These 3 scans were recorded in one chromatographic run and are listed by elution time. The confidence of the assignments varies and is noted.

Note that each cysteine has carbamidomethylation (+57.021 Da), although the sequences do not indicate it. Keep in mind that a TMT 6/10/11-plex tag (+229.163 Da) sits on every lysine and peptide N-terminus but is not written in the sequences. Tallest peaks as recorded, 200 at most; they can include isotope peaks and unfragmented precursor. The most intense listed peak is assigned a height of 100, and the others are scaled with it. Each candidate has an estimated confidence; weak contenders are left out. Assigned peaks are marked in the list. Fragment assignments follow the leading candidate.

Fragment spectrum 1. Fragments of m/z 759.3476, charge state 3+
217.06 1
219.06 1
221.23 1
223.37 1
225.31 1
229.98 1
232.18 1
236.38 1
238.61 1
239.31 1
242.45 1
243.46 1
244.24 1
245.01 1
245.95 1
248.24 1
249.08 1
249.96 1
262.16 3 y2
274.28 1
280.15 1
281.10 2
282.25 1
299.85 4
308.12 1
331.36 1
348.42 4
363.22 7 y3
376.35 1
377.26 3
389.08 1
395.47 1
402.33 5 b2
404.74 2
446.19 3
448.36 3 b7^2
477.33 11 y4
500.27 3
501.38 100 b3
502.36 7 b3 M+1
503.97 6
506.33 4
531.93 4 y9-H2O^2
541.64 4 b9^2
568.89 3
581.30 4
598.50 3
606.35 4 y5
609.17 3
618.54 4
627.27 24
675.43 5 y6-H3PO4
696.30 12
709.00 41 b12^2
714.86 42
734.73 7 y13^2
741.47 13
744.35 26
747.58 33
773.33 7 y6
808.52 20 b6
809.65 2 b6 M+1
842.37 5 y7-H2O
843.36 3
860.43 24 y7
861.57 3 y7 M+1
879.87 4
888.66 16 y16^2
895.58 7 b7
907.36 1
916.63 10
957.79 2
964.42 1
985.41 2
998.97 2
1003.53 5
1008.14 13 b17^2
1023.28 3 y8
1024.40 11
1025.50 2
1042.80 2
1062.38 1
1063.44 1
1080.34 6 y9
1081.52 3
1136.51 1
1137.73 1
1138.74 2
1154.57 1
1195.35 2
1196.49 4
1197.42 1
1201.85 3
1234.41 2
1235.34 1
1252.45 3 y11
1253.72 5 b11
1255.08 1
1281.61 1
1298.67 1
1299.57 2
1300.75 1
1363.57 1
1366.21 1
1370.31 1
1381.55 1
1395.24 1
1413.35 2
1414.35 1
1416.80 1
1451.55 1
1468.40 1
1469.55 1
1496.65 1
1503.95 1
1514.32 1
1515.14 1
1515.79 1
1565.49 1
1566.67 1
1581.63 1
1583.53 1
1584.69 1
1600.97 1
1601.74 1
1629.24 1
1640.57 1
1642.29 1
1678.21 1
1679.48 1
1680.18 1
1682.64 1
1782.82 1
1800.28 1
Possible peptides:
1) TAVPPLSEGDGYSS(ph)ENTSR [90%]
2) TAVPPLSEGDGYS(ph)SENTSR [5%]
Positional isomers that this scan does not fully resolve.
Molecular formula: C89[13C]4H148N24[15N]O39P; Backbone bonds with an ion: 14 of 18; Stretches of unproven order: T1-A2, P4-L6, S18-R19

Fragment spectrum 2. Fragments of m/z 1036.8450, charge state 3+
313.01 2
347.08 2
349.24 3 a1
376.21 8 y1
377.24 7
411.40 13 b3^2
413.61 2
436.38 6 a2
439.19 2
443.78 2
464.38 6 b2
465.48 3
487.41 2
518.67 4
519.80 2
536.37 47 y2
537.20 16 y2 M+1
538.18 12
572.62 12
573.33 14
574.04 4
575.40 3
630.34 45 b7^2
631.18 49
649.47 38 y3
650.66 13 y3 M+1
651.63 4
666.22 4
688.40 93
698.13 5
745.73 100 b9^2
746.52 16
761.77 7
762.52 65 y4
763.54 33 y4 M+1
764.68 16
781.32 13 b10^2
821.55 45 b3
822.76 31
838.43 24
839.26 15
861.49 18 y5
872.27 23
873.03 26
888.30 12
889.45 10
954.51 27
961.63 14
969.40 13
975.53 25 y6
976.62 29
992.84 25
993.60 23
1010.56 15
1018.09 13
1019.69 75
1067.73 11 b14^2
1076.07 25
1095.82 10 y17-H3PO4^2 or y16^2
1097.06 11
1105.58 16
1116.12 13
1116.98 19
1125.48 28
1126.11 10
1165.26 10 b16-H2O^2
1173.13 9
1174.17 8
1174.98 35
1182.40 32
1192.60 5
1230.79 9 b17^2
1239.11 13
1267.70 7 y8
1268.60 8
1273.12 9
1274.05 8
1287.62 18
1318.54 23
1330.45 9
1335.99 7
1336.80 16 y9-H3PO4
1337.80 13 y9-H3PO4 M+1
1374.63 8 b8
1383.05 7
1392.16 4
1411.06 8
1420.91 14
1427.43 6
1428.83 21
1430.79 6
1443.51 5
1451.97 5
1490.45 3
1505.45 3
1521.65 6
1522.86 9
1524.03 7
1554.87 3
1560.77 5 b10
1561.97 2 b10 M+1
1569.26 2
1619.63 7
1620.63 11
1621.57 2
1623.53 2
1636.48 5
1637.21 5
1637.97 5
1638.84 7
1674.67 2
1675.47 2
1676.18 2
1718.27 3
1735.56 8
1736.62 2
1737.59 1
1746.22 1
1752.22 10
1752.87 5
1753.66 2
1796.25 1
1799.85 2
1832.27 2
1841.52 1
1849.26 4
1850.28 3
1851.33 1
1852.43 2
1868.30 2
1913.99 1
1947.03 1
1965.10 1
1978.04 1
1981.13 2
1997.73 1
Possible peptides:
1) FSKPPEDDDANS(ph)YENVLICK [99%]
Molecular formula: C125[13C]12H214N28[15N]3O46PS; Backbone bonds with an ion: 13 of 19; Stretches of unproven order: F1-S2, P4-D7, N11-S12, Y13-E14

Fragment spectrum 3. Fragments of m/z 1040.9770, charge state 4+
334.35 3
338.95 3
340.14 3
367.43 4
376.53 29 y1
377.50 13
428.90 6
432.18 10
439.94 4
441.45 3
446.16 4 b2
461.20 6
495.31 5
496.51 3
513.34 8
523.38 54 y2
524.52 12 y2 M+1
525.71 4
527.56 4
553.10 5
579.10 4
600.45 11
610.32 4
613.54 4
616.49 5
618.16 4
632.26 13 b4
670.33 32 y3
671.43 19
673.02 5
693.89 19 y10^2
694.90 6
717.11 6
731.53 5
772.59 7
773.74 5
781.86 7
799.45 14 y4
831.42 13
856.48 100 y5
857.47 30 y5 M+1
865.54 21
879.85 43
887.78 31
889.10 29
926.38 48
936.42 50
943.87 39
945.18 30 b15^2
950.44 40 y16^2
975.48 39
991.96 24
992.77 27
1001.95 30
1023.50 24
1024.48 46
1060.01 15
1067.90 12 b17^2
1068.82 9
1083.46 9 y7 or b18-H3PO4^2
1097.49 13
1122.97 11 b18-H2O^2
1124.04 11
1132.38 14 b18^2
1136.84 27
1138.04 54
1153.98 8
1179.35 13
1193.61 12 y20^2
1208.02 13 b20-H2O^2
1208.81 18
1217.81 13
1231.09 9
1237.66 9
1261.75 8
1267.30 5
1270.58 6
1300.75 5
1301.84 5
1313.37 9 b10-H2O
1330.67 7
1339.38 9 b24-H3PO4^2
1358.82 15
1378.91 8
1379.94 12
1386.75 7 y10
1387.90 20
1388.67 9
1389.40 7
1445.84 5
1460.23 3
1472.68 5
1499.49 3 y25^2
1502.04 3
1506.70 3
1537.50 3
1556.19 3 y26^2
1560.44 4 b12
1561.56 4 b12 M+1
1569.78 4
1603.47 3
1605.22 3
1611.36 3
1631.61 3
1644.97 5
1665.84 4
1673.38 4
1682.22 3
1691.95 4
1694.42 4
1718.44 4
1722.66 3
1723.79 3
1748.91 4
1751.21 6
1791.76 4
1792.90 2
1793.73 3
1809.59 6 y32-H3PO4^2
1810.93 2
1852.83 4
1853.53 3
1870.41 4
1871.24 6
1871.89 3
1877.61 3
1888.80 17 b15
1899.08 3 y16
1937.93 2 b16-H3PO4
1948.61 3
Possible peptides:
1) TDADSESDNS(ph)DNNTIFVQGLGEGVSTDQVGEFFK [35%]
2) TDADS(ph)ESDNSDNNTIFVQGLGEGVSTDQVGEFFK [30%]
3) TDADSES(ph)DNSDNNTIFVQGLGEGVSTDQVGEFFK [20%]
Positional isomers that this scan does not fully resolve.

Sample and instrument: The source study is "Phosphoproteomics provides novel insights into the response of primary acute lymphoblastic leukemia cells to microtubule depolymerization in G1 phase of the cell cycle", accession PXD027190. The sample was sourced from Homo sapiens. The study asks which protein expression and phosphorylation changes follow microtubule depolymerization by vincristine in G1-phase primary acute lymphoblastic leukemia cells. Elutriated G1 cells were treated with vehicle or vincristine for 12 h, with or without palbociclib pretreatment to block death induction, in biological triplicate and measured by TMT-multiplexed phosphoproteomics and total proteomics. The sample: strain: ALL-5 primary acute lymphoblastic leukemia cells; material: cells (G1 phase, elutriated); health: acute lymphoblastic leukemia; medium: Iscove's Modified Dulbecco's Medium with supplements; extract: phosphopeptide enriched (TiO2 and Fe-NTA). Proteolysis: trypsin. MS used: Orbitrap Fusion Lumos. Fragment m/z values are accurate only to about 0.5.